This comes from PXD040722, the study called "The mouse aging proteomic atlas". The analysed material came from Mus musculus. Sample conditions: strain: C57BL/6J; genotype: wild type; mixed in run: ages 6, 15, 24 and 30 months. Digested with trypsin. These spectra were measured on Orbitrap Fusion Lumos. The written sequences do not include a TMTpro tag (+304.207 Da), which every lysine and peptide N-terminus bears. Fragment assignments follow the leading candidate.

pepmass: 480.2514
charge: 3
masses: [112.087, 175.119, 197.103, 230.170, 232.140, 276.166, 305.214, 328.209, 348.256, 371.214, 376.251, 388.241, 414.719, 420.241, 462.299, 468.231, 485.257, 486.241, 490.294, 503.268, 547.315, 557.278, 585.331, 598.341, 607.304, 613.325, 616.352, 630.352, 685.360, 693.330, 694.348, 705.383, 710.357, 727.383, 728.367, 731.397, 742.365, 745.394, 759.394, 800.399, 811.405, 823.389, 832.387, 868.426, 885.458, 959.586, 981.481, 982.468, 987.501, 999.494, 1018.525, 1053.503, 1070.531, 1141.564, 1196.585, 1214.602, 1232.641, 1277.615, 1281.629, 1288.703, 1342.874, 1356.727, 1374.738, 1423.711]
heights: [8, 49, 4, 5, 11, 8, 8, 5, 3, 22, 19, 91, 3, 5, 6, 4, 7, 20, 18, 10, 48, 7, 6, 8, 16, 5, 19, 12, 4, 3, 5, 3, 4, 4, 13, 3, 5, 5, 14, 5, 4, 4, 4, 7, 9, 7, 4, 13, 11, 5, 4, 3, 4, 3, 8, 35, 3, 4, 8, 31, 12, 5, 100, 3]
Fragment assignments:
112.087: imm(R-17)
175.119: y1
305.214: tag ion
348.256: a1
371.214: y3-17
376.251: b1
388.241: y3
462.299: a2
485.257: y4-18
486.241: y4-17
490.294: b2
503.268: y4
547.315: b3
598.341: y5-18
616.352: y5
630.352: b4-64
694.348: b4
727.383: y6-18
728.367: y6-17
745.394: y6
759.394: b5-64
823.389: b5
885.458: y8-64
987.501: b7-64
999.494: y9-64
Plausible peptides:
* ANGM[Oxidation]ELDGRR [0.99]
Modified residues: oxidation on M4
Molecular formula: C51[13C]7H100N18[15N]2O20S
Calculated mass: 1437.7319 Da
Cleavages seen: 8 of 9
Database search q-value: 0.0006
Precursor neutral mass: 1437.732 Da
Order not shown by the fragments: G8-R9